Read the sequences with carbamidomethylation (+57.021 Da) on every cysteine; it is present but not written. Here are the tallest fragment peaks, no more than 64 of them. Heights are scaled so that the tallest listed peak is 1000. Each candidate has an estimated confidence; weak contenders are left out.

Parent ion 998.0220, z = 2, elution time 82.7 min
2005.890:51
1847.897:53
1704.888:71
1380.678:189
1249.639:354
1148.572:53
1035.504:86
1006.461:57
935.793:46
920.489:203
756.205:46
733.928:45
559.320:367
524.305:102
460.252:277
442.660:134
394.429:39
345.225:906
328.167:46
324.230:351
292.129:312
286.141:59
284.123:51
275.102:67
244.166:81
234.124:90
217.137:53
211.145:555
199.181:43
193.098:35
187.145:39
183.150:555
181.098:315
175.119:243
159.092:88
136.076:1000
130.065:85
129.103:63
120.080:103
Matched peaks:
175.12 y1 +R
345.23 y3 +GI
460.25 y4 +N[Deamidated]
559.32 y5 +V
920.49 y8 +FVD
1035.50 y9 +D
1249.64 y11 +TL
1380.68 y12 +M
292.13 b2 +YQ
275.10 b2-NH3
183.15 internal PL-CO
211.15 internal PL
286.14 internal N[Deamidated]GI
324.23 internal PLL
120.08 imm F
136.08 imm Y
Ranked matches:
1. YQPLLMTLDFVDVN[Deamidated]GIR - confident
Mods: deamidation on N14 | Chemical formula: C91H143N21O27S | Theoretical neutral mass: 1994.0183 Da | Matched intensity: 77% | Cleavages seen: 9 of 16 | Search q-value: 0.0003 | Precursor neutral mass: 1994.029 Da

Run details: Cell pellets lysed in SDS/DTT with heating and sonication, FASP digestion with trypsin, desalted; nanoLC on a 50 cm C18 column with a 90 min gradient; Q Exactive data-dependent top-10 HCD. Sample details: material: cell pellet. Proteolysis: trypsin. Mass spectrometer: Q Exactive.